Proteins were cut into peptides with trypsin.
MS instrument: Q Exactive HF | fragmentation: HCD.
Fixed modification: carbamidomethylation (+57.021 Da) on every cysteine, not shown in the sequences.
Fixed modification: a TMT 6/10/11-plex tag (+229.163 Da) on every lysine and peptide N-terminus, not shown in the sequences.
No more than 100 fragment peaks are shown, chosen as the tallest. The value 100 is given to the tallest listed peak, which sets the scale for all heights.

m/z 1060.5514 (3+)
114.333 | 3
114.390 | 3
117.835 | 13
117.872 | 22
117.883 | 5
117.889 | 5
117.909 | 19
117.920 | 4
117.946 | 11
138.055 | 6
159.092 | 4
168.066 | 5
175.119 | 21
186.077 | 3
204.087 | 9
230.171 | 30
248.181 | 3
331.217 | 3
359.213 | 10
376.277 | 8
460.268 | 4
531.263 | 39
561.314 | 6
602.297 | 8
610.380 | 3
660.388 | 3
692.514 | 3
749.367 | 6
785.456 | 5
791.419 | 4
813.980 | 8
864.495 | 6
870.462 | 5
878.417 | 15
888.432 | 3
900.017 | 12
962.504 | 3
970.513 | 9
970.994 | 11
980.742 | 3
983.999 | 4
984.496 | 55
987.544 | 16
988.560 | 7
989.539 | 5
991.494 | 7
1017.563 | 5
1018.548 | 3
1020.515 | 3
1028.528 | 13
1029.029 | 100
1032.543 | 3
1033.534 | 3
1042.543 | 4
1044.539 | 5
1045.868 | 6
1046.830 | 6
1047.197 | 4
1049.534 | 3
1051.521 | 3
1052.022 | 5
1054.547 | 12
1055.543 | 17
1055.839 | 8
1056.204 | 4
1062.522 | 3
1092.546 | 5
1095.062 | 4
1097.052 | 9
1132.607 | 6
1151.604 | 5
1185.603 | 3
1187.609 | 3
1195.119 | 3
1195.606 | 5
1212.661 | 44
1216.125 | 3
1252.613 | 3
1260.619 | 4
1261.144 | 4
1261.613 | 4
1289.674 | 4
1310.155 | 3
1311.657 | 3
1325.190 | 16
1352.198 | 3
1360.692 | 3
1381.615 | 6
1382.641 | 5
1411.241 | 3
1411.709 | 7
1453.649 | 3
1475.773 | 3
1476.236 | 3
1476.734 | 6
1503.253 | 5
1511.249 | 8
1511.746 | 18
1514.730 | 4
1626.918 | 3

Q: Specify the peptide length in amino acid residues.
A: Peptide length = 24 residues.

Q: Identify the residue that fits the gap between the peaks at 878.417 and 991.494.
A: Observed difference: 113.077. Matching residue: leucine or isoleucine (L/I). Residue mass: 113.084.

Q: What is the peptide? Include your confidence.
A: EGDAFELTCEATGKPQPVMVTWVR (confidence 0.99)

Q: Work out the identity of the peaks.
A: 175.12 [y1]; 460.27 [y3]; 561.31 [y4]; 660.39 [y5]; 791.42 [y6]; 987.54 [y8]; 1212.66 [y10]; 785.46 [y11++]; 1626.92 [y12]; 813.98 [y12++]; 864.50 [y13++]; 900.02 [y14++]; 1044.54 [y16++]; 1095.06 [y17++]; 1151.60 [y18++]; 1216.13 [y19++]; 1289.67 [y20++]; 1325.19 [y21++]; 1411.24 [y23++]; 359.21 [b1]; 531.26 [b3]; 602.30 [b4]; 749.37 [b5]; 878.42 [b6]; 991.49 [b7]; 1092.55 [b8]; 1381.62 [b10]; 984.50 [b14++]; 1097.05 [b16++]; 1195.12 [b18++]; 1260.62 [b19++]; 1310.16 [b20++]; 1360.69 [b21++]; 1503.25 [b23++]; 970.51 [y8-NH3]; 1352.20 [b21-NH3++]; 331.22 [a1]; 1054.55 [p-H2O+++]; 159.09 [imm W]; 230.17 [intact tag]

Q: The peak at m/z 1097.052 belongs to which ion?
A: Identity of m/z 1097.052: b16++ - the first 16 residues (EGDAFELTCEATGKPQ), charge 2+.

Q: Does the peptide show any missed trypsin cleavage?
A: Zero missed sites.

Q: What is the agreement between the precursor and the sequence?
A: m/z calculated: 1060.5472. Resulting error: +4.0 ppm.